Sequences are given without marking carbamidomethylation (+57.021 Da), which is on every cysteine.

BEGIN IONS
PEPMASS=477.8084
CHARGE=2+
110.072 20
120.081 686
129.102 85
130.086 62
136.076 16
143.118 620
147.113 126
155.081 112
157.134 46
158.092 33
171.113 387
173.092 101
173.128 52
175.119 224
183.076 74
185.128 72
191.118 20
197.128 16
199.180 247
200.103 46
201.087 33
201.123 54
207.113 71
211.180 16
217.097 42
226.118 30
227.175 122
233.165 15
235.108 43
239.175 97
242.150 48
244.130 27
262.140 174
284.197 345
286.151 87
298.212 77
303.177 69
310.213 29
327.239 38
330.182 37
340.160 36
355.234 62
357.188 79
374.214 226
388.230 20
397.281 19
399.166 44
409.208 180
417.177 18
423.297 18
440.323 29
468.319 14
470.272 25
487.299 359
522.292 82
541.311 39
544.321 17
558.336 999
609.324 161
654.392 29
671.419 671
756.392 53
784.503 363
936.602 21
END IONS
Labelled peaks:
175.119: y1
303.177: y2
374.214: y3
487.299: y4
558.336: y5
671.419: y6
784.503: y7
171.113: b2
284.197: b3
397.281: b4
468.319: b5
158.092: y1-17
286.151: y2-17
357.188: y3-17
470.272: y4-17
541.311: y5-17
654.392: y6-17
143.118: a2
440.323: a5
157.134: int(LA-28)
185.128: int(LA)
199.180: int(IL-28)
200.103: int(AQ)
227.175: int(IL)
298.212: int(LLA)
Peptide candidates:
1. GILLALAQR (confident)
Intensity explained: 65%
Cleavages seen: 7 of 8
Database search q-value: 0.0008
Measured neutral mass: 953.602 Da
Residues whose order the peaks leave open: G1-I2

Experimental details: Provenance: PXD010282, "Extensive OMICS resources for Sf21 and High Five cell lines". The study covers Spodoptera frugiperda and Trichoplusia ni. Sample conditions: strain: Sf21; material: cells; extract: tryptic peptides, high pH reversed-phase prefractionated; method: MaxQuant Andromeda peak list, HCD FTMS. Digestion protease: trypsin. Peaks come from MaxQuant's processed lists, in which most multiply charged fragments are given as 1+.